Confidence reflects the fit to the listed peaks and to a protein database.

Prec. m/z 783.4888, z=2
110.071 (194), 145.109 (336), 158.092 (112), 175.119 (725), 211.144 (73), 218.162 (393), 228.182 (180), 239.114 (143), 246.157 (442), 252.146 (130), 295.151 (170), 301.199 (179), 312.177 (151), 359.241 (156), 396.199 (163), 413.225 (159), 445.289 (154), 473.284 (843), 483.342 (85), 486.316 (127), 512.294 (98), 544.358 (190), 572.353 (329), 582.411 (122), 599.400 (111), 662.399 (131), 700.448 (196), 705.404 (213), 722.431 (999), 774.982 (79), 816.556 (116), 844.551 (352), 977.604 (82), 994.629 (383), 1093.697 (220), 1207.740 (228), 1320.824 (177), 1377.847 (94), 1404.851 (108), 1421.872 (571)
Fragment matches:
- y1 +R, 175.119
- y2 +H, 312.177
- y3 +T, 413.225
- y4 +V, 512.294
- y6 +PL, 722.431
- y7 +K(+144.10), 994.629
- y8 +V, 1093.697
- y9 +N, 1207.740
- y10 +L, 1320.824
- b1 +(+144.10)-T, 246.157
- b2 +L, 359.241
- b3 +N, 473.284
- b4 +V, 572.353
- b5 +K(+144.10), 844.551
- y1-NH3, 158.092
- y2-NH3, 295.151
- y3-NH3, 396.199
- y6-NH3, 705.404
- y7-NH3, 977.604
- a1, 218.162
- a3, 445.289
- a4, 544.358
- a5, 816.556
- parent-NH3^2, 774.982
- internal PL, 211.144
- internal TH, 239.114
- internal K(+144.10)PL, 483.342
- internal NVK(+144.10), 486.316
- internal VK(+144.10)PL, 582.411
- internal LNVK(+144.10), 599.400
- imm(H), 110.071
- intact tag, 145.109
Plausible peptides: {"(+144.10)-TLNVK(+144.10)PLVTHR": "secure"}
Precursor mass error: -1.7 ppm | Matched intensity: 84% | Bond coverage: 9 of 10 | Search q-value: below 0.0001 | Protein match: Sorbitol dehydrogenase (Sord, Q64442) | Residues: 315-325 | Organism: Mus musculus | Neutral mass: 1564.963 Da

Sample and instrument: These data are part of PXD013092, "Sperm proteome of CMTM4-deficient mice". Origin (species): Mus musculus. Sample details: material: sperm; itraq mix: Cmtm4 knockout and wild type. Proteins were digested with trypsin. Mass spectrometer used: Q Exactive.